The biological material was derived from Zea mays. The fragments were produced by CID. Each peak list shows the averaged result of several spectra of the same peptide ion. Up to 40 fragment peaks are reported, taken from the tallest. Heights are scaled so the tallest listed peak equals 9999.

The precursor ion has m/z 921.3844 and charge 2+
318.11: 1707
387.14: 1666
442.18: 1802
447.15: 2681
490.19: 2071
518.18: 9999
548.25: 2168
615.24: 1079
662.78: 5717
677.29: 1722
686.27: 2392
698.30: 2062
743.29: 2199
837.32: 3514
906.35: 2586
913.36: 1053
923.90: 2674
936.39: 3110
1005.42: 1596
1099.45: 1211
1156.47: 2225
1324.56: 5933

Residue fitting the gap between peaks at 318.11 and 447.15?
Measured gap 129.04 versus residue mass 129.04: a match to glutamate (E).

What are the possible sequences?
{"MGEEAPAGYVC(cam)EGGVC(cam)R": 0.99}

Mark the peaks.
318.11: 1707 b3
387.14: 1666 internal-GEEA
442.18: 1802 ?
447.15: 2681 b4
490.19: 2071 a5
518.18: 9999 b5
548.25: 2168 y5
615.24: 1079 b6
662.78: 5717 y12(2+)
677.29: 1722 y6
686.27: 2392 b7
698.30: 2062 y13(2+)
743.29: 2199 b8
837.32: 3514 y7
906.35: 2586 b9
913.36: 1053 ?
923.90: 2674 ?
936.39: 3110 y8
1005.42: 1596 b10
1099.45: 1211 y9
1156.47: 2225 y10
1324.56: 5933 y12

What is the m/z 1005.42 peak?
The peak at m/z 1005.42 comes from b10, that is, the first 10 residues (MGEEAPAGYV), charge 1+.